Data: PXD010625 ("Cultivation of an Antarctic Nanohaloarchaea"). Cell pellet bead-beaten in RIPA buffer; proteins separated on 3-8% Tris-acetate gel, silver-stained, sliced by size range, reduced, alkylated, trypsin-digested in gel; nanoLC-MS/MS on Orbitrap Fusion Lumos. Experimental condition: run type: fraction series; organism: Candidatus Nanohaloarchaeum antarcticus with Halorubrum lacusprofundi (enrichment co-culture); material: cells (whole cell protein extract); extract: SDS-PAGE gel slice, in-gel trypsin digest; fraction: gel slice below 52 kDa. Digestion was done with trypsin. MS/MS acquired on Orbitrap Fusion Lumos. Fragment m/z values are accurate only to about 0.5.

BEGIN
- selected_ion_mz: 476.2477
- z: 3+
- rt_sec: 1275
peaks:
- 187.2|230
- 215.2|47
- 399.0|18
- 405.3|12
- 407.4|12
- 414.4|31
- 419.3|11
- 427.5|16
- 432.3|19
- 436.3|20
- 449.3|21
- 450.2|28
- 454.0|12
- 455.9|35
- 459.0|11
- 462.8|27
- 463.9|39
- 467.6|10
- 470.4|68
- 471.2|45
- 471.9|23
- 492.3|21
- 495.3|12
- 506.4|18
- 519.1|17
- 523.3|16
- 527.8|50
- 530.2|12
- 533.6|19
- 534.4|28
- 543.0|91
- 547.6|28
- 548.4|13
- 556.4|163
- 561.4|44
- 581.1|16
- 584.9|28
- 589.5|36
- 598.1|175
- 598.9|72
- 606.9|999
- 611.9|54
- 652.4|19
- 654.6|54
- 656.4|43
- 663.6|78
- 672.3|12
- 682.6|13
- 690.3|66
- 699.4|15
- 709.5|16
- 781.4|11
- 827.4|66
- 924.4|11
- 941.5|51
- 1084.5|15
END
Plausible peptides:
#1 TLTGLNHEEREK: high, 99%
Precursor mass error: +0.0 ppm; Intensity explained: 66%; Bond coverage: 8 of 11; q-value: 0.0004; Observed mass: 1425.721 Da; Order not fixed by the main ion series: E9-K12
Identified fragments: 187.2: a2; 215.2: b2; 414.4: y6^2+; 470.4: precursor-H2O^3+; 527.8: y8^2+; 556.4: y9^2+; 561.4: y4; 598.1: y10-H2O^2+ or y10-NH3^2+; 606.9: y10^2+; 663.6: y11^2+; 690.3: y5; 827.4: y6; 941.5: y7